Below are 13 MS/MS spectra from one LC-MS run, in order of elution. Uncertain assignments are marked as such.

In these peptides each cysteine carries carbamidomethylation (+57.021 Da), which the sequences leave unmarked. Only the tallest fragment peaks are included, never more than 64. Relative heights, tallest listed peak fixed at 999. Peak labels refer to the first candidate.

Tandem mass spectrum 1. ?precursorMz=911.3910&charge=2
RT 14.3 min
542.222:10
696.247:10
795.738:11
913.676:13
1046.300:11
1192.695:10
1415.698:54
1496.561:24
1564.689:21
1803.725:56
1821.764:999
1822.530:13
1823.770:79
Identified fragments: 1564.689 (y(15)), 542.222 (b(4)), 696.247 (b(6)-NH3), 1821.764 (parent)
Proposed sequence: CPFHNGSMDNQAASGTK - uncertain
Measured neutral mass: 1820.767 Da

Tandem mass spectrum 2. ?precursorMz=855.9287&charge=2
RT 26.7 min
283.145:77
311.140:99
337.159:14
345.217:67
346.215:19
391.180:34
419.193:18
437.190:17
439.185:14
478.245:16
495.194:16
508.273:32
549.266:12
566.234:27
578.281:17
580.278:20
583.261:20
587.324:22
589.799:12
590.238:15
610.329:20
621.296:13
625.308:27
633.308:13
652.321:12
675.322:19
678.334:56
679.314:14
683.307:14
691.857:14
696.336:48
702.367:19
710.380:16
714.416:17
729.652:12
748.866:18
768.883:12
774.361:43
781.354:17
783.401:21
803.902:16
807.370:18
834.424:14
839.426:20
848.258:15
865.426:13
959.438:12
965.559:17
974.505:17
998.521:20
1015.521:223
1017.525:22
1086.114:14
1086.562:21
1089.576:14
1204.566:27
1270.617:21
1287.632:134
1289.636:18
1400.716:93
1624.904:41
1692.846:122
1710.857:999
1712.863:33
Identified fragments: 345.217 (y(3)), 508.273 (y(4)), 710.380 (y(6)), 1015.521 (y(9)), 1086.562 (y(10)), 1287.632 (y(12)), 1400.716 (y(13)), 311.140 (b(2)), 625.308 (b(5)), 696.336 (b(6)), 1270.617 (y(12)-NH3), 691.857 (y(13)-H2O 2+), 678.334 (b(6)-H2O), 679.314 (b(6)-NH3), 675.322 (b(12)-NH3 2+), 774.361 (b(14)-NH3 2+), 283.145 (a(2)), 1710.857 (parent)
Proposed sequence: FYLNSAPAHTTYPTK - secure
Modified residues: none
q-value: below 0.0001
Measured neutral mass: 1709.843 Da

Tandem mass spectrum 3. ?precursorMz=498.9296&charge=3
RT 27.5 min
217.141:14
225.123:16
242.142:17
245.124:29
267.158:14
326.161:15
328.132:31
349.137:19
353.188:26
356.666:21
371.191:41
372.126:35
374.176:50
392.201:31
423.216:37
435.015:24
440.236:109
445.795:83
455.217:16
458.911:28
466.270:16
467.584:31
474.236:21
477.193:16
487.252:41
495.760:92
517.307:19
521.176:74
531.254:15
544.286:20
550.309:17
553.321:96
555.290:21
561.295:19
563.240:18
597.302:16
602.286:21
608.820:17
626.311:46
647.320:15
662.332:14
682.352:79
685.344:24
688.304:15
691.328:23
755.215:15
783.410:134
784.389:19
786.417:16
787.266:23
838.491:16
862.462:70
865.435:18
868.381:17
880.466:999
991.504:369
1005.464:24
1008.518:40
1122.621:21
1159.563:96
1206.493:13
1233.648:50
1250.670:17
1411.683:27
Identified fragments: 440.236 (y(3)), 553.321 (y(4)), 682.352 (y(5)), 783.410 (y(6)), 880.466 (y(7)), 1008.518 (y(8)), 1250.670 (y(10)), 374.176 (b(3)), 487.252 (b(4)), 423.216 (y(3)-NH3), 862.462 (y(7)-H2O), 991.504 (y(8)-NH3), 495.760 (y(8)-H2O 2+), 597.302 (b(5)-H2O), 217.141 (a(2)), 371.191 (EIQ internal)
Proposed sequence: IMEIQPTELHQR - secure
Modified residues: none
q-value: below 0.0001
Measured neutral mass: 1493.767 Da

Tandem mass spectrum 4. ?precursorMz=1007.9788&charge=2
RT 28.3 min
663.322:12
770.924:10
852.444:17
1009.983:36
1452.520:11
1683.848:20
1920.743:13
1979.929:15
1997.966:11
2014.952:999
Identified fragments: 663.322 (y(5)-H2O), 2014.952 (parent)
Proposed sequence: TRNESTGNNVNFELEYK - uncertain
Measured neutral mass: 2013.943 Da

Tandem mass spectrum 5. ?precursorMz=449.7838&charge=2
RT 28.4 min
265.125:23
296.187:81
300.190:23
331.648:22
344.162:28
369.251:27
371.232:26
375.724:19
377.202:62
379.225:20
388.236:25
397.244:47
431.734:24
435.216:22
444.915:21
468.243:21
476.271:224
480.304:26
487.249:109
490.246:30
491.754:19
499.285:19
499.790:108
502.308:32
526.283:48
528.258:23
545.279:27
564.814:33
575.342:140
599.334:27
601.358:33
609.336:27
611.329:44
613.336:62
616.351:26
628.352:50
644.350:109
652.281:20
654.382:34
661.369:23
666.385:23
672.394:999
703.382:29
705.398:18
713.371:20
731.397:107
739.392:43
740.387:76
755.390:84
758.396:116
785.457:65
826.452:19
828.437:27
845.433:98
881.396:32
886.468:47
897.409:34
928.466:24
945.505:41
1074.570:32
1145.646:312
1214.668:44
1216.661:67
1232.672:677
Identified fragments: 377.202 (y(3)), 476.271 (y(4)), 575.342 (y(5)), 672.394 (y(6)), 654.382 (y(6)-H2O), 300.190 (VVT internal), 397.244 (PVVT internal), 526.283 (PVVTE internal)
Proposed sequence: LIPVVTEK - secure
Modified residues: none
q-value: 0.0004
Measured neutral mass: 897.553 Da

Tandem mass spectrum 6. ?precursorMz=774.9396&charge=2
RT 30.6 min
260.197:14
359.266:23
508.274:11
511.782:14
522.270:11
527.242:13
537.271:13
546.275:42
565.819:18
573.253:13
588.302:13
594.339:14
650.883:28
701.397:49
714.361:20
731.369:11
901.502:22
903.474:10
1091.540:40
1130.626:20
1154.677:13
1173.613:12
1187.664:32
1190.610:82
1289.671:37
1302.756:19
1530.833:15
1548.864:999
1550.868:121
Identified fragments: 260.197 (y(2)), 359.266 (y(3)), 901.502 (y(8)), 1130.626 (y(10)), 565.819 (y(10) 2+), 1187.664 (y(11)), 594.339 (y(11) 2+), 650.883 (y(12) 2+), 701.397 (y(13) 2+), 1091.540 (b(10)), 546.275 (b(10) 2+), 1190.610 (b(11)), 1289.671 (b(12)), 537.271 (b(10)-H2O 2+), 1548.864 (parent)
Proposed sequence: FTIGTKEENAVVIK - secure
Modified residues: none
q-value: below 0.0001
Measured neutral mass: 1547.865 Da

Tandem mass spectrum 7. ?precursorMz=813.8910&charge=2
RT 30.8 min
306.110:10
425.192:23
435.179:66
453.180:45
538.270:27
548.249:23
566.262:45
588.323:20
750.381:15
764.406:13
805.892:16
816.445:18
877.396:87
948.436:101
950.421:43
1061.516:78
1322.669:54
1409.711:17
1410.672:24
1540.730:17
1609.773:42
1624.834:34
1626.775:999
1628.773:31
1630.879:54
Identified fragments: 588.323 (y(5)), 877.396 (y(7)), 948.436 (y(8)), 1061.516 (y(9)), 306.110 (b(3)), 453.180 (b(4)), 566.262 (b(5)), 750.381 (b(7)), 548.249 (b(5)-H2O), 538.270 (a(5)), 1626.775 (parent)
Proposed sequence: SMSFIIACENGNRK - probable
Modified residues: only the fixed ones
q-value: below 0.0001
Measured neutral mass: 1625.767 Da

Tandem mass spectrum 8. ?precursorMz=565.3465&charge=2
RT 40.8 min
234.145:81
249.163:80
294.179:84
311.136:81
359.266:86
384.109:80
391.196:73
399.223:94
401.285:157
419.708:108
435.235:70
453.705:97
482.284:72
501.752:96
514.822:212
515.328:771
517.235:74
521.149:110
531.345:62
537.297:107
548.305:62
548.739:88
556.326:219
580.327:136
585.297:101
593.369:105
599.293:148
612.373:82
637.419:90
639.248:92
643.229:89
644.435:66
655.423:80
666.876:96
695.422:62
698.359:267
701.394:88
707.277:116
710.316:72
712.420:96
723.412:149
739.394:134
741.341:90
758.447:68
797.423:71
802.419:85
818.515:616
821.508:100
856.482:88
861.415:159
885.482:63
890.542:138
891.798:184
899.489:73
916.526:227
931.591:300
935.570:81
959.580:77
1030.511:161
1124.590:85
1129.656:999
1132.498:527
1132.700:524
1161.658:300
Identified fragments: 234.145 (y(2)), 531.345 (y(5)), 644.435 (y(6)), 931.591 (y(9)), 514.822 (y(10) 2+), 399.223 (b(4)), 712.420 (b(7)), 294.179 (b(3)-H2O)
Proposed sequence: TPLSSILIASK - probable
Modified residues: none
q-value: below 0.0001
Measured neutral mass: 1128.678 Da

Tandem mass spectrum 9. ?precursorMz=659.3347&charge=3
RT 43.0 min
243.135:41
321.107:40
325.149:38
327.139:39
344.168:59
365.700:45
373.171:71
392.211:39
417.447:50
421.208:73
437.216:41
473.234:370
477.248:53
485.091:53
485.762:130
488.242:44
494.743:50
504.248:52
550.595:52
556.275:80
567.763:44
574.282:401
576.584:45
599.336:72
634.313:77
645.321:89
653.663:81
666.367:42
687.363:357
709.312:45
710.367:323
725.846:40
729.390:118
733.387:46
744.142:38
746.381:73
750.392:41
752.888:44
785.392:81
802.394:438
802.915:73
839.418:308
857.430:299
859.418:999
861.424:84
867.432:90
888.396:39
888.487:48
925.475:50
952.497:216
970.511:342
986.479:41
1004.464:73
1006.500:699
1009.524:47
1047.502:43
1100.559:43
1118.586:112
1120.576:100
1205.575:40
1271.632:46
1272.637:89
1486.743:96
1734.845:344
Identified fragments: 473.234 (y(4)), 574.282 (y(5)), 687.363 (y(6)), 802.394 (y(7)), 859.418 (y(8)), 1006.500 (y(9)), 802.915 (y(14) 2+), 867.432 (y(15) 2+), 243.135 (b(2)), 857.430 (b(7)), 970.511 (b(8)), 485.762 (b(8) 2+), 645.321 (b(11) 2+), 556.275 (y(5)-H2O), 421.208 (y(8)-H2O 2+), 494.743 (y(9)-H2O 2+), 710.367 (b(6)-H2O), 839.418 (b(7)-H2O), 952.497 (b(8)-H2O), 477.248 (b(8)-NH3 2+), 1100.559 (b(9)-NH3), 1271.632 (b(11)-H2O), 1486.743 (b(13)-NH3), 653.663 (parent-NH3 3+), 373.171 (EDK internal)
Proposed sequence: EIEDKIEIFGDLTPNDK - secure
Modified residues: none
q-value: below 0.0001
Measured neutral mass: 1974.982 Da

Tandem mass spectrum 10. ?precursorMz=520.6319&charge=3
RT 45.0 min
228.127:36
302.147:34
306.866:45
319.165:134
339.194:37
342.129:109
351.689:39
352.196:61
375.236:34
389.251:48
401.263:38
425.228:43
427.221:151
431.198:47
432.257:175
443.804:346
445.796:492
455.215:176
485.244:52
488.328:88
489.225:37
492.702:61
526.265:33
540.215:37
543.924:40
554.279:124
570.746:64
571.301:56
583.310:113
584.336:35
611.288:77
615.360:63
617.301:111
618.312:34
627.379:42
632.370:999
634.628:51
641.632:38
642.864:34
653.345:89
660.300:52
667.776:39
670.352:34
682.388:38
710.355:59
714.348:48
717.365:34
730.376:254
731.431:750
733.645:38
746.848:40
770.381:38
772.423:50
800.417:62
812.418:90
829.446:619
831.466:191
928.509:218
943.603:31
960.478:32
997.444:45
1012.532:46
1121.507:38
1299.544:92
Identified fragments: 432.257 (y(4)), 632.370 (y(6)), 731.431 (y(7)), 943.603 (y(9)), 642.864 (y(12) 2+), 617.301 (b(5)), 730.376 (b(6)), 829.446 (b(7)), 928.509 (b(8)), 302.147 (y(3)-NH3), 485.244 (b(4)-NH3), 812.418 (b(7)-NH3), 342.129 (PED internal), 455.215 (PEDI internal), 554.279 (PEDIV internal)
Proposed sequence: FKPEDIVVISLSGR - probable
Modified residues: none
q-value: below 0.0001
Measured neutral mass: 1558.874 Da

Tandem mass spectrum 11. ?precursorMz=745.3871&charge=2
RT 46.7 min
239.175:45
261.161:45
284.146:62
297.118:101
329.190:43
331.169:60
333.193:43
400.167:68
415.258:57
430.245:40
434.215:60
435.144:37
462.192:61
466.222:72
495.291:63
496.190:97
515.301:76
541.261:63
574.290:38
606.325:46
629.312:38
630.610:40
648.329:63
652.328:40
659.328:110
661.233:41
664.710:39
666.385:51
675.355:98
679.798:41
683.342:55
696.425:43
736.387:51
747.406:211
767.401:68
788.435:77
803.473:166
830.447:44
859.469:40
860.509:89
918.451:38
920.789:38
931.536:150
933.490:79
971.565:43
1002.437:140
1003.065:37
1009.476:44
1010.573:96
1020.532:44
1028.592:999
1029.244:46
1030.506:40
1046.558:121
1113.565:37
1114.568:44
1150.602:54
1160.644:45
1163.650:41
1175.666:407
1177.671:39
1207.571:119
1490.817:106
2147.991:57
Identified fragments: 333.193 (y(3)), 803.473 (y(7)), 860.509 (y(8)), 931.536 (y(9)), 1028.592 (y(10)), 1175.666 (y(11)), 462.192 (b(4)), 1010.573 (y(10)-H2O), 297.118 (b(3)-H2O), 736.387 (parent-H2O 2+)
Proposed sequence: EANFPAGPFLIASR - probable
Modified residues: none
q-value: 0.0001
Measured neutral mass: 1488.760 Da

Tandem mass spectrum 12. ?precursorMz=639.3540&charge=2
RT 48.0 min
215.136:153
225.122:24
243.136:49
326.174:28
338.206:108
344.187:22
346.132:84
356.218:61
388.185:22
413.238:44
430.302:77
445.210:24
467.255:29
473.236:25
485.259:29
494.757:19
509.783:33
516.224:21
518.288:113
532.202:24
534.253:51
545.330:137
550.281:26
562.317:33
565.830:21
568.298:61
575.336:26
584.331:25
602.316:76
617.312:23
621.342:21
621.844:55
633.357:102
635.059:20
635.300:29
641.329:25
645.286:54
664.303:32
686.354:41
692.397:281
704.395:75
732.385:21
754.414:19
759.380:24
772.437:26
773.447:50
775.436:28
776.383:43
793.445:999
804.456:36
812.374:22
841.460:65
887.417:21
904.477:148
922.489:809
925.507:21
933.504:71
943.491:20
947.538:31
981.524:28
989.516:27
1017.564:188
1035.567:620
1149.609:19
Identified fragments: 430.302 (y(4)), 545.330 (y(5)), 692.397 (y(6)), 793.445 (y(7)), 922.489 (y(8)), 1035.567 (y(9)), 518.288 (y(9) 2+), 243.136 (b(2)), 356.218 (b(3)), 485.259 (b(4)), 775.436 (y(7)-H2O), 904.477 (y(8)-H2O), 1017.564 (y(9)-H2O), 509.783 (y(9)-NH3 2+), 565.830 (y(10)-H2O 2+), 225.122 (b(2)-H2O), 338.206 (b(3)-H2O), 467.255 (b(4)-H2O), 568.298 (b(5)-H2O), 887.417 (b(8)-H2O), 215.136 (a(2))
Proposed sequence: EILETFDGLIK - secure
Modified residues: none
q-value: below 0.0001
Measured neutral mass: 1276.693 Da

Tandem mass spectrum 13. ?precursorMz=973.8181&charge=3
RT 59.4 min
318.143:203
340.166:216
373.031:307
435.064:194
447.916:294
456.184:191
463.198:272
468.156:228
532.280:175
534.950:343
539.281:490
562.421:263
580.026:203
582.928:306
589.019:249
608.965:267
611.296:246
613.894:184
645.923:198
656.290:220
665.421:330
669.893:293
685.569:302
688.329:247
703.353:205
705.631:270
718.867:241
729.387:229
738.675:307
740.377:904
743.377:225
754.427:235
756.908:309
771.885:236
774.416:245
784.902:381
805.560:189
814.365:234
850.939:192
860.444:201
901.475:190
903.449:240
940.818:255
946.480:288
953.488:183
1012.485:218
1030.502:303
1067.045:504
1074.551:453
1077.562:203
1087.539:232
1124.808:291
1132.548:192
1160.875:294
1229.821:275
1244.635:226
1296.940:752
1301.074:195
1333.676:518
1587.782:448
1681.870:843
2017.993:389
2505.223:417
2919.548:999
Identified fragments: 740.377 (y(6)), 903.449 (y(7)), 1333.676 (y(11)), 774.416 (y(13) 2+), 860.444 (y(15) 2+), 2505.223 (y(23)), 901.475 (b(9)), 1030.502 (b(10)), 1087.539 (b(11)), 1244.635 (y(23)-NH3 2+), 1012.485 (b(10)-H2O), 1681.870 (b(17)-H2O)
Proposed sequence: ELTAGTQSIEGLGDITIM[Oxidation]GLYTVYETK - probable
Modified residues: oxidation on M18
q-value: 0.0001
Measured neutral mass: 2918.432 Da

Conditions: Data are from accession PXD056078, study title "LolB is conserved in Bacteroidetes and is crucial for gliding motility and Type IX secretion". The analysed material came from Flavobacterium johnsoniae. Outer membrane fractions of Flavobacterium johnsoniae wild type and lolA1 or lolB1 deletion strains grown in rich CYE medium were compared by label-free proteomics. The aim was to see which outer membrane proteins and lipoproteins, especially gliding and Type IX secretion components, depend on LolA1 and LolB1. Enzyme: trypsin. The instrument in this experiment was timsTOF Pro.